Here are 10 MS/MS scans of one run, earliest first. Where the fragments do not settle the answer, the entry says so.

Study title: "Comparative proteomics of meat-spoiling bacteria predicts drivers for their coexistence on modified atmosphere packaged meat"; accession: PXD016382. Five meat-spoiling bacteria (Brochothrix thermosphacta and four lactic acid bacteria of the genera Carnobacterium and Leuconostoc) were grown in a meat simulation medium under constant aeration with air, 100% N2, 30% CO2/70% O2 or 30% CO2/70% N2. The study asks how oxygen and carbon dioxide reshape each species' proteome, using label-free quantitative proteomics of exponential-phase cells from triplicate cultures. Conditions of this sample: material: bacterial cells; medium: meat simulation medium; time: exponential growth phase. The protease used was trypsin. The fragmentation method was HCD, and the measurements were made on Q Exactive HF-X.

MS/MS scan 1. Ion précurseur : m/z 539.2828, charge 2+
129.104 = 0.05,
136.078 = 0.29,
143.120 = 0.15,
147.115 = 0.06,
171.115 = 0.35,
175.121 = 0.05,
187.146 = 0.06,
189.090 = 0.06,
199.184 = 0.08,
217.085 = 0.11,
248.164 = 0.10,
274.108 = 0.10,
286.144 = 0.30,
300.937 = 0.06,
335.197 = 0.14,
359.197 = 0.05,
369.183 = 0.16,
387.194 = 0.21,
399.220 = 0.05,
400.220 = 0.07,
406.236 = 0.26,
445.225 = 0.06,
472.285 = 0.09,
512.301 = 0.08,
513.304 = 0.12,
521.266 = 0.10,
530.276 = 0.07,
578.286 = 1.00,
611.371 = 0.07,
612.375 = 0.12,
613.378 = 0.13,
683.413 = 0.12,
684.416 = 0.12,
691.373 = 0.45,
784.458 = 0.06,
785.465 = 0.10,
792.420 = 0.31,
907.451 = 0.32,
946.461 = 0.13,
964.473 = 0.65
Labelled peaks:
- y1 +K, 147.12
- y2 +T, 248.16
- y3 +S, 335.20
- y4 +A, 406.24
- y5 +D, 521.27
- y6 +G, 578.29
- y7 +L, 691.37
- y8 +T, 792.42
- y9 +D, 907.45
- y10 +G, 964.47
- b2 +LG, 171.12
- b3 +D, 286.14
- b4 +T, 387.19
- y1-18, 129.10
- y9-18(2+), 445.23
- y10-18, 946.46
- b4-18, 369.18
- a2, 143.12
- a4, 359.20
- p-18(2+), 530.28
- internal ST, 189.09
- internal DT, 217.09
- internal GDT, 274.11
Candidate sequences:
- LGDTLGDASTK	firm
Explained intensity: 76%
Measured neutral mass: 1076.551 Da
Order not fixed by the main ion series: none

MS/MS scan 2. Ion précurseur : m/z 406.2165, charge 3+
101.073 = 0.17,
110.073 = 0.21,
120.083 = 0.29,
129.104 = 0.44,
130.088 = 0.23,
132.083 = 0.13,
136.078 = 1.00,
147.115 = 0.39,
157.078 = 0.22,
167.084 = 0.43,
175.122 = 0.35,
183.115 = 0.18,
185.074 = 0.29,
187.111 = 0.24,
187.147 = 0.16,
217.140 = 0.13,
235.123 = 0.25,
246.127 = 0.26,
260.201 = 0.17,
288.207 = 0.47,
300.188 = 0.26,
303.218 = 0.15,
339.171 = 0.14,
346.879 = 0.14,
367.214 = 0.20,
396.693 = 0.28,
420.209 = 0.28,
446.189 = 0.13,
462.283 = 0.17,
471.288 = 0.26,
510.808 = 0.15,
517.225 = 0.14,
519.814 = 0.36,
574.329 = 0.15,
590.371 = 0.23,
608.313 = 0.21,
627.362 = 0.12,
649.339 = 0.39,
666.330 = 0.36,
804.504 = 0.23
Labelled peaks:
- y1 +R, 175.12
- y3 +NM, 420.21
- b3-18, 367.21
- b6-18, 666.33
Candidate sequences:
- EVRPSDLNMR	tentative
Measured neutral mass: 1215.628 Da

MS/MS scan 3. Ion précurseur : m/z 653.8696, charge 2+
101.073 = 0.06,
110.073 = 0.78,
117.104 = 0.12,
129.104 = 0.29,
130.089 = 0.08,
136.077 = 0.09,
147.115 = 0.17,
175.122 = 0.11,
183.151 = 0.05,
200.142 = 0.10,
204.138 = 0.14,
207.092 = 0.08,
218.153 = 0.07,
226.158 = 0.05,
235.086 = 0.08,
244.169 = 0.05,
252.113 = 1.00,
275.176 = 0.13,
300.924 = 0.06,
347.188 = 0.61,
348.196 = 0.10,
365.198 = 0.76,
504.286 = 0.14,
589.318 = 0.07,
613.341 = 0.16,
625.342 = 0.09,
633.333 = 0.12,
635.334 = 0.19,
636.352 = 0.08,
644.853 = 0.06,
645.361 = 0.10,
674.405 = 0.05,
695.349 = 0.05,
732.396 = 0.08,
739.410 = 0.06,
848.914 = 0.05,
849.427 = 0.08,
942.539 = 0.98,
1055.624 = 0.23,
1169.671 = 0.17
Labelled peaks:
- y1 +K, 147.12
- y2 +G, 204.14
- y3 +A, 275.18
- y5 +TQ, 504.29
- y6 +E, 633.33
- y7 +V, 732.40
- y9 +PL, 942.54
- y10 +I, 1055.62
- y11 +N, 1169.67
- b2 +HN, 252.11
- b3 +I, 365.20
- b6 +PLV, 674.41
- y1-18, 129.10
- y1-17, 130.09
- b2-17, 235.09
- b3-18, 347.19
- p-17(2+), 645.36
- immonium Q, 101.07
- immonium H, 110.07
Candidate sequences:
- HNIPLVETQAGK	firm
Explained intensity: 77%
Species: Brochothrix thermosphacta
Measured neutral mass: 1305.725 Da
Order not fixed by the main ion series: P4-L5, T8-Q9

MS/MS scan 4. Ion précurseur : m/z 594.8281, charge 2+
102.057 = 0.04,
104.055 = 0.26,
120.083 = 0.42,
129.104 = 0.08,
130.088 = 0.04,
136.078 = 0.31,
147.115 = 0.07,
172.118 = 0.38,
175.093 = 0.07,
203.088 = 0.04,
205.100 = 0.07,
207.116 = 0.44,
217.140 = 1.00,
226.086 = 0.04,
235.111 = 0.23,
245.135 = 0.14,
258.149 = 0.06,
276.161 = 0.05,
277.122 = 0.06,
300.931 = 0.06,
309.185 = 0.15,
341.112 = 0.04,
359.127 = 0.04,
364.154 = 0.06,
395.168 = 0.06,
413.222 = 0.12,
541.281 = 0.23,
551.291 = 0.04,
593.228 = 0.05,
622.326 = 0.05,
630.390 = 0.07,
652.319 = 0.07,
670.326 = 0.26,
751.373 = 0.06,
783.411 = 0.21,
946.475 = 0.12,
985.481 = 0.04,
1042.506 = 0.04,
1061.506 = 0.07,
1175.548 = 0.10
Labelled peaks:
- y1 +K, 147.12
- y6, 630.39
- b2 +MA, 203.09
- b10, 1042.51
- y1-17, 130.09
- a2, 175.09
- immonium M, 104.06
Candidate sequences:
- MAENIVDVAVK	good
Explained intensity: 10%
Measured neutral mass: 1187.642 Da
Order not fixed by the main ion series: M1-A2, E3-I5, V6-V10

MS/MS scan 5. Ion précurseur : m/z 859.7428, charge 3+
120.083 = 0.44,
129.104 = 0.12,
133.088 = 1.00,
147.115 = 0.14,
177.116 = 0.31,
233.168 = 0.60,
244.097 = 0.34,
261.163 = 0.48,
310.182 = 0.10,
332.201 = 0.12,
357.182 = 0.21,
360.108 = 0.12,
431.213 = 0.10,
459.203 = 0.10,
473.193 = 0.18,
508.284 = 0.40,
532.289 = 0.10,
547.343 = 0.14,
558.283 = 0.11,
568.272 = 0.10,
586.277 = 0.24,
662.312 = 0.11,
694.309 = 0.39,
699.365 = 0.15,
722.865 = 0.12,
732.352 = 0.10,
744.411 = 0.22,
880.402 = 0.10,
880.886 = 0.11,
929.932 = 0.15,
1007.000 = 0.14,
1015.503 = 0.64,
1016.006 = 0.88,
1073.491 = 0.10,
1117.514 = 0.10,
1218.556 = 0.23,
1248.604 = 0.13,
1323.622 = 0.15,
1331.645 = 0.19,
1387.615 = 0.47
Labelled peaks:
- y1 +K, 147.12
- y11, 1387.62
- y11(2+), 694.31
- y15(2+), 880.40
- y16(2+) +V, 929.93
- b2 +LF, 261.16
- b3 +A, 332.20
- y1-18, 129.10
- y11-64, 1323.62
- y11-64(2+), 662.31
- a2, 233.17
- immonium F, 120.08
Candidate sequences:
- LFAGC(cam)GIVADSVPENEWHETAM(ox)K	tentative
Measured neutral mass: 2576.207 Da

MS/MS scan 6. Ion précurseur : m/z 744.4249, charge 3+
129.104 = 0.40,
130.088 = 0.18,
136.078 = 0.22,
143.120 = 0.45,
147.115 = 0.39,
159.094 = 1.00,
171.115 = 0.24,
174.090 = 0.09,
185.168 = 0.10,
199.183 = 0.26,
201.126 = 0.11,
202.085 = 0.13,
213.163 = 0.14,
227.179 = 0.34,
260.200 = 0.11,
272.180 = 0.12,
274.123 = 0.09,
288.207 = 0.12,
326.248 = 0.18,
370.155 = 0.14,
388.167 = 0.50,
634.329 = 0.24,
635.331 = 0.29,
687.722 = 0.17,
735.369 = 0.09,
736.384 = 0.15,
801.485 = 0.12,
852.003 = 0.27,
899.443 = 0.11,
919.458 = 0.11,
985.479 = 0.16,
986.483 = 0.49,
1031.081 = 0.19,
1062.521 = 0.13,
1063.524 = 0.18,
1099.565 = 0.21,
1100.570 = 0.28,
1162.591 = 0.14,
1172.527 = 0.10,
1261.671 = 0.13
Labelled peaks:
- y1 +K, 147.12
- y2 +I, 260.20
- y13(2+), 801.49
- y14(2+) +T, 852.00
- y17(2+) +DDK, 1031.08
- y17(3+), 687.72
- b2 +AV, 171.12
- y1-18, 129.10
- y1-17, 130.09
- a2, 143.12
- immonium Y, 136.08
Candidate sequences:
- AVDDKTLEVQLERPITYIK	good
Explained intensity: 31%
Measured neutral mass: 2230.253 Da
Order not fixed by the main ion series: A1-V2, D3-K5, L7-Y17

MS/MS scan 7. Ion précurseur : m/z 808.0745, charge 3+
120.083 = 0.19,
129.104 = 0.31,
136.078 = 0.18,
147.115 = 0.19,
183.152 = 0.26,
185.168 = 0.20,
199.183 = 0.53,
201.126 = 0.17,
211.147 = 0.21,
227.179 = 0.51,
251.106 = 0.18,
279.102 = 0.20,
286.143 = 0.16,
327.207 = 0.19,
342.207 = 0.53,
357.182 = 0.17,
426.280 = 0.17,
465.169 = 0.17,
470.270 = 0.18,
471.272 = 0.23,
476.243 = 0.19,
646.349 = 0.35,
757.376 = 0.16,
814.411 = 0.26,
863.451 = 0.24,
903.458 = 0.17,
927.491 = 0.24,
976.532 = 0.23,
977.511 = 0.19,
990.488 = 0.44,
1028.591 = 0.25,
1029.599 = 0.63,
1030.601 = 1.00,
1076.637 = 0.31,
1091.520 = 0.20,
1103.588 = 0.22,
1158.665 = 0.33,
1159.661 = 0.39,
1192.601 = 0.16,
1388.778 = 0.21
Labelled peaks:
- y1 +K, 147.12
- y4 +EEA, 476.24
- y6 +GI, 646.35
- y8 +EQ, 903.46
- y9 +S, 990.49
- y1-18, 129.10
- y2-17, 201.13
- y7-17, 757.38
- immonium F, 120.08
Candidate sequences:
- KNLFTGWEDVELSEQGIEEAK	good
Explained intensity: 20%
Species: Brochothrix thermosphacta
Measured neutral mass: 2421.202 Da
Order not fixed by the main ion series: K1-L12, E14-Q15, G16-I17, E18-A20

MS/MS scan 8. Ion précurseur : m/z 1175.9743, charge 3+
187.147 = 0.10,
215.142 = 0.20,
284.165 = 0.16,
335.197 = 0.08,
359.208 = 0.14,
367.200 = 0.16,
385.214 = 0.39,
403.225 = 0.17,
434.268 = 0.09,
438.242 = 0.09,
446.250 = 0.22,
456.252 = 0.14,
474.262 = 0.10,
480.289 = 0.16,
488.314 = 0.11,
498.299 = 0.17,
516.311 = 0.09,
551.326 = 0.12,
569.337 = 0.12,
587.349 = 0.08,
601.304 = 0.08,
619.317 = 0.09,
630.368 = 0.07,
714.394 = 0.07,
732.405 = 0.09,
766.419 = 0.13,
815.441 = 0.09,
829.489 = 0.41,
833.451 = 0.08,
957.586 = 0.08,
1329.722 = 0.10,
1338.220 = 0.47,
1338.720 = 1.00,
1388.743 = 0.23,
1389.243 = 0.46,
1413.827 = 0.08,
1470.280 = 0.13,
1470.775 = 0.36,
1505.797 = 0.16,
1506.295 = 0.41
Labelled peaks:
- y3 +TSK, 335.20
- y4 +V, 434.27
- y8, 829.49
- y9 +K, 957.59
- y14, 1413.83
- y25(2+), 1338.22
- y26(2+) +T, 1388.74
- y27(2+) +Y, 1470.28
- y28(2+) +A, 1505.80
- b2 +LT, 215.14
- b4 +ST, 403.23
- b5 +I, 516.31
- b6 +A, 587.35
- y25-17(2+), 1329.72
- b3-18, 284.17
- b4-18, 385.21
- b5-18, 498.30
- b6-18, 569.34
- b7-18, 732.41
- b8-18, 833.45
- a2, 187.15
- a5, 488.31
- y25(2+) isotope, 1338.72
- y26(2+) isotope, 1389.24
- y27(2+) isotope, 1470.78
- y28(2+) isotope, 1506.30
Candidate sequences:
- LTSTIAYTPTTFQQTVDLMGTGQLKPQGIVTSK	good
Explained intensity: 78%
Species: Brochothrix thermosphacta
Measured neutral mass: 3524.901 Da
Order not fixed by the main ion series: L1-T2, S3-T4, P9-M19, G20-L24, P26-I29, T31-K33

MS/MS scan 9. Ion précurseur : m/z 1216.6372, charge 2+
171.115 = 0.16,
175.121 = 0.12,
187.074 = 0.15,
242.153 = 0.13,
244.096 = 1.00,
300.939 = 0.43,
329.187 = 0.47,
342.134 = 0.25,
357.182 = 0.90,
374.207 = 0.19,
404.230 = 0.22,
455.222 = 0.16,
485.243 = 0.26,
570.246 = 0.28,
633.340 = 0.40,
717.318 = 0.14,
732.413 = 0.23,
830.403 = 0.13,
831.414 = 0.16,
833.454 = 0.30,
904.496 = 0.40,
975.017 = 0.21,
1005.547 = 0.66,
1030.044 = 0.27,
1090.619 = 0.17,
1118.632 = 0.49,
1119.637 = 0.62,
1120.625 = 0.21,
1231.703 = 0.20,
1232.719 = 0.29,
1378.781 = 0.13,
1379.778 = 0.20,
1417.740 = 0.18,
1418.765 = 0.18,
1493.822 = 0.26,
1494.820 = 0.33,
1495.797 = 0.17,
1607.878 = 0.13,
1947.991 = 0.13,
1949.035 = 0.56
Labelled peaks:
- y1 +R, 175.12
- y3 +TQ, 404.23
- y5 +TQ, 633.34
- y6 +V, 732.41
- y7 +T, 833.45
- y8 +A, 904.50
- y9 +T, 1005.55
- y10 +I, 1118.63
- y12 +FI, 1378.78
- y13 +D, 1493.82
- b2 +DA, 187.07
- b3 +G, 244.10
- b4 +L, 357.18
- b5 +Q, 485.24
- y18-17(2+), 1030.04
- a4, 329.19
- internal GL, 171.12
- internal LQ, 242.15
- internal PED, 342.13
- internal PEDI, 455.22
- internal PEDID, 570.25
- internal PEDIDF, 717.32
- y10 isotope, 1119.64
- y12 isotope, 1379.78
- y13 isotope, 1494.82
Candidate sequences:
- DAGLQPEDIDFIITATVTQTQR	firm
Explained intensity: 72%
Species: Brochothrix thermosphacta
Measured neutral mass: 2431.260 Da
Order not fixed by the main ion series: D1-A2, P6-I9, F11-I12, T18-Q19, T20-Q21

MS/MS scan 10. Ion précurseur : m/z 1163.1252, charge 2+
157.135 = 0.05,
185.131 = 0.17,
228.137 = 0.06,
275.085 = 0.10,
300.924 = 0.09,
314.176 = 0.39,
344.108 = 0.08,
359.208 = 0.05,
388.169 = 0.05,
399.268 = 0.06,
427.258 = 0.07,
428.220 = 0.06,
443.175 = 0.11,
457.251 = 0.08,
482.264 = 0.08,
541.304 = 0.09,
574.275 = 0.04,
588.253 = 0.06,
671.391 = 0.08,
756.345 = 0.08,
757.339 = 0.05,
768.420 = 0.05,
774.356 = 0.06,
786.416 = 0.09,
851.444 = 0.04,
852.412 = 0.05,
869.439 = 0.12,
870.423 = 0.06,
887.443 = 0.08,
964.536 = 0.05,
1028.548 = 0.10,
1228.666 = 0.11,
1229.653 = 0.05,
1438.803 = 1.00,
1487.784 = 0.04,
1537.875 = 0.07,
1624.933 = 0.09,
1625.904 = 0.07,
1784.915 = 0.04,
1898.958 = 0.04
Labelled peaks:
- y3 +FYK, 457.25
- y5 +TL, 671.39
- y6 +D, 786.42
- y8 +EI, 1028.55
- y10 +TV, 1228.67
- y12 +PI, 1438.80
- y13 +V, 1537.88
- y15 +C(cam)S, 1784.92
- b2 +LA, 185.13
- b3 +E, 314.18
- b4 +I, 427.26
- b5 +N, 541.30
- b8 +C(cam)SV, 887.44
- b8-18, 869.44
- b8-17, 870.42
- a2, 157.14
- a4, 399.27
- internal IN, 228.14
- internal NC(cam), 275.09
- internal INC(cam), 388.17
- internal AEIN, 428.22
Candidate sequences:
- LAEINC(cam)SVPITVEIDTLFYK	firm
Explained intensity: 71%
Measured neutral mass: 2324.236 Da
Order not fixed by the main ion series: L1-A2, C6-S7, P9-I10, T11-V12, E13-I14, T16-L17, F18-K20